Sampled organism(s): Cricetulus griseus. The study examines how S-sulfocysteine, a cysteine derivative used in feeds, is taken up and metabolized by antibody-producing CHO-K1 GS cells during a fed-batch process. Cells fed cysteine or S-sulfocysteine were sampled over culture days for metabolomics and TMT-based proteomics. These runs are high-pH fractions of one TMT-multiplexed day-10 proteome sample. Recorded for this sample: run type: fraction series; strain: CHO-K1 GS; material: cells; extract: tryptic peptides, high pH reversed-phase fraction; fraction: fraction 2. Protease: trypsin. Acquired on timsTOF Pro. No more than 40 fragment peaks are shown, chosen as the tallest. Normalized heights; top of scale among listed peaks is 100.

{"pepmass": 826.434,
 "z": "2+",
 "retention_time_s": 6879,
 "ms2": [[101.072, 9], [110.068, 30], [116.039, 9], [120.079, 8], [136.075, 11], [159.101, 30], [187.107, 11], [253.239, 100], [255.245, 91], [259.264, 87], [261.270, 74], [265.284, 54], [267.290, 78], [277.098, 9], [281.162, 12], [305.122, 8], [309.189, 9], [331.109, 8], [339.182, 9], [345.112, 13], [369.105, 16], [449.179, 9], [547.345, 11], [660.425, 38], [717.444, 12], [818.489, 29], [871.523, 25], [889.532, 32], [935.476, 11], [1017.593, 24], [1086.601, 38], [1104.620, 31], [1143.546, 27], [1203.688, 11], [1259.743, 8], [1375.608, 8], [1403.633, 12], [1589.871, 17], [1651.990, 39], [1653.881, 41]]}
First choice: [+304.2071]-EILGTAQSVGC[+57.0215]NV
Confidence: 0.99
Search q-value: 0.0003; Termini: one end was not made by the enzyme; Order taken from the database: E1-I2, G10-V13
Peak annotations:
449.179 → y4
547.345 → b2
660.425 → b3
717.444 → b4
818.489 → b5
889.532 → b6
1017.593 → b7
1104.620 → b8
1203.688 → b9
871.523 → b6-H2O
1086.601 → b8-H2O
101.072 → immonium Q